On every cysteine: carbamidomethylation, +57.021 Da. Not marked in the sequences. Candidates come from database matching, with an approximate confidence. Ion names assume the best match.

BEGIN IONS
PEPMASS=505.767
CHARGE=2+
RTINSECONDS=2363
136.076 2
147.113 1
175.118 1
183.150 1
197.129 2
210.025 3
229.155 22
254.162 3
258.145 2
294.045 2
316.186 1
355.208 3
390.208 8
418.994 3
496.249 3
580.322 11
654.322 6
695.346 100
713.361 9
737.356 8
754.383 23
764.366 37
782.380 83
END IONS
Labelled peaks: 229.155 y(2) +PI; 316.186 y(3) +S; 254.162 b(2) +RP; 355.208 b(3) +T; 580.322 b(5) +PQ; 695.346 b(6) +D; 782.380 b(7) +S; 764.366 b(7)-H2O; 754.383 a(7)
Plausible peptides: {"RPTPQDSPI": "very high, 99%"}
Formula: C43H71N13O15 | Bonds covered: 5 of 8 | Cleavage: one end was not made by the enzyme

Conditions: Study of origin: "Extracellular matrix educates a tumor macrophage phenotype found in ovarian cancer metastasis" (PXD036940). Organism: Homo sapiens. Sample details: clinical group: ovarian cancer metastasis; extract: ECM enrichment, urea solubilization, trypsin digest. Peptides were produced with trypsin as the protease. The measurements were made on Q Exactive.